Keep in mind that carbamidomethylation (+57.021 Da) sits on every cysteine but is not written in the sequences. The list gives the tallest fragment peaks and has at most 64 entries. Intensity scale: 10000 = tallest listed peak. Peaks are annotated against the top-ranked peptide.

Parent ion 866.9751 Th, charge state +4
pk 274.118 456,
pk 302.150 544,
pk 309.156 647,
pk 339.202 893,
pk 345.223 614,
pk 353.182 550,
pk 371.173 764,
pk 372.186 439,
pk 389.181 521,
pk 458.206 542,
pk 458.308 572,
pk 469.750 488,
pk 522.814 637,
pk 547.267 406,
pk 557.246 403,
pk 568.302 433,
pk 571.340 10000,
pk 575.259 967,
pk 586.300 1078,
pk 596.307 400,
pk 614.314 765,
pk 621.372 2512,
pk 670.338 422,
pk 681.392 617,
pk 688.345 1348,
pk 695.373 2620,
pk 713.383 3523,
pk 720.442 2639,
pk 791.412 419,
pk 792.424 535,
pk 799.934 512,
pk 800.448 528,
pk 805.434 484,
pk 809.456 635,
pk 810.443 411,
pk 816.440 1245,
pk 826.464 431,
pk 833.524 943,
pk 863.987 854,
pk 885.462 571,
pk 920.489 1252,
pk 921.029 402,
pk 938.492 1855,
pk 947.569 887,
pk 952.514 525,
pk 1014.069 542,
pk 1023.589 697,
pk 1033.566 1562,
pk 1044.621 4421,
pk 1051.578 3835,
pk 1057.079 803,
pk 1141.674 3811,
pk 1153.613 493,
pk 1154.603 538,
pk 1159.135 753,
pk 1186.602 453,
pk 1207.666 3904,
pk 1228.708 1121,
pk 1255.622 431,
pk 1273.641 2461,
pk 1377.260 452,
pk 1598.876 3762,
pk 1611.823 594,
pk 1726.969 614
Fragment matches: SW internal 274.118 | PGF internal 302.150 | PPN internal 309.156 | PQL internal 339.202 | y3 345.223 | b3-H2O 353.182 | PCL internal 371.173 | QDK internal 372.186 | PGFS internal 389.181 | PCLS internal 458.206 | y4 458.308 | b8 2+ 469.750 | y9 2+ 522.814 | y10 2+ 571.340 | PGFSW internal 575.259 | b5-H2O 596.307 | b5 614.314 | y5 621.372 | PGFSWI internal 688.345 | b6-H2O 695.373 | b6 713.383 | y6 720.442 | b7-H2O 792.424 | y14 2+ 799.934 | y21 3+ 805.434 | b7 810.443 | y7 833.524 | y15 2+ 863.987 | b8-H2O 920.489 | b8 938.492 | y8 947.569 | a9 1023.589 | b9-H2O 1033.566 | y9 1044.621 | b9 1051.578 | y18 2+ 1057.079 | y10 1141.674 | b20-H2O 2+ 1153.613 | y20 2+ 1159.135 | y21 2+ 1207.666 | y11 1228.708 | y14 1598.876 | y15 1726.969
Peptide: ELQDKVPQLPGFSWIKPCLSPPNIVYIGLR - 99%
Modifications: only the fixed ones
Formula: C162H254N40O42S
Precursor error: +0.7 ppm
Share of listed intensity explained: 83%
Bonds covered: 18 of 29
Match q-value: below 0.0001
Source protein: Arginase-2, mitochondrial (Arg2, O08691)
Precursor neutral mass: 3463.871 Da

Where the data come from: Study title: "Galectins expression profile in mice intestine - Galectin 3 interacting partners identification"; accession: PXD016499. The sample under study is from Mus musculus. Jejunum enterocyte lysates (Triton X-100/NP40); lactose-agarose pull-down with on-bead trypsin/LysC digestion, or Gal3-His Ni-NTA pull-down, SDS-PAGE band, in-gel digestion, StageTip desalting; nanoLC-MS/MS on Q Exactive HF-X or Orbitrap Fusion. Sample details: strain: C57BL/6; material: jejunum enterocytes. Digestion: trypsin. Fragmentation: HCD.